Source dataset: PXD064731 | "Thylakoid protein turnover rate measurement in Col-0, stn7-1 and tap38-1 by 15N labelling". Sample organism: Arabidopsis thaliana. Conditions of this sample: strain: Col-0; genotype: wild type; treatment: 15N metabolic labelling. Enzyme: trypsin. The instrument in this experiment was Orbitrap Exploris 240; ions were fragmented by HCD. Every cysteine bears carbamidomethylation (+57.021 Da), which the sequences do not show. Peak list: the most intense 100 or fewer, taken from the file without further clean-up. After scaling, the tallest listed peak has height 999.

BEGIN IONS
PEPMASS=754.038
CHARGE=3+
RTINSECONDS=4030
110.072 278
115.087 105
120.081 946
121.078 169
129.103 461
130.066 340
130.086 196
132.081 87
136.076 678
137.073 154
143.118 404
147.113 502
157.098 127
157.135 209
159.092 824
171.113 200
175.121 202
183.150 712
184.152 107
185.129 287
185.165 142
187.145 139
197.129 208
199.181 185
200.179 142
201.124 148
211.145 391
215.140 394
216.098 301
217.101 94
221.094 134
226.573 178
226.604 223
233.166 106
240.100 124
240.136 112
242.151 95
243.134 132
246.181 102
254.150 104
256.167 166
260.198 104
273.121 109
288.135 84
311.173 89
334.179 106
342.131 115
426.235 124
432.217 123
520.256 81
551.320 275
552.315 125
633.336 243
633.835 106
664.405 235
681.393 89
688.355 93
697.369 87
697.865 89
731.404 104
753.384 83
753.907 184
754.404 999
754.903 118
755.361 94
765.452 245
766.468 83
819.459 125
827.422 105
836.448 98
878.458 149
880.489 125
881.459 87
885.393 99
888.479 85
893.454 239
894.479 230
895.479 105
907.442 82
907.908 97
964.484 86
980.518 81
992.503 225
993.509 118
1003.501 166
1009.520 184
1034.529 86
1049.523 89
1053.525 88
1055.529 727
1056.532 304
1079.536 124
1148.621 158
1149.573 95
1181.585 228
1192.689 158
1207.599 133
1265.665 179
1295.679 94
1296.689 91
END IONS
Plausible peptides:
1. KILEYMDWGDDETLGTFVK (0.99)
Elemental formula: C103H154N22O33S
Monoisotopic mass: 2259.0769 Da
Bonds covered: 10 of 18
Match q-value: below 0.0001
Residues whose order the peaks leave open: K1-D7, G9-D10, G15-T16
Annotation:
120.08  immonium F
159.09  immonium W
136.08  immonium Y
147.11  y1+
129.10  y1-H2O+
551.32  y5+
765.45  y7+
893.45  b7+
664.41  y6+
894.48  y8+
1181.59  y11+
992.50  y9-NH3+
197.13  y3++
130.09  y1-NH3+
1009.52  y9+
1079.54  b8+
993.51  y9-NH3+ iso1
895.48  y8+ iso1
246.18  y2+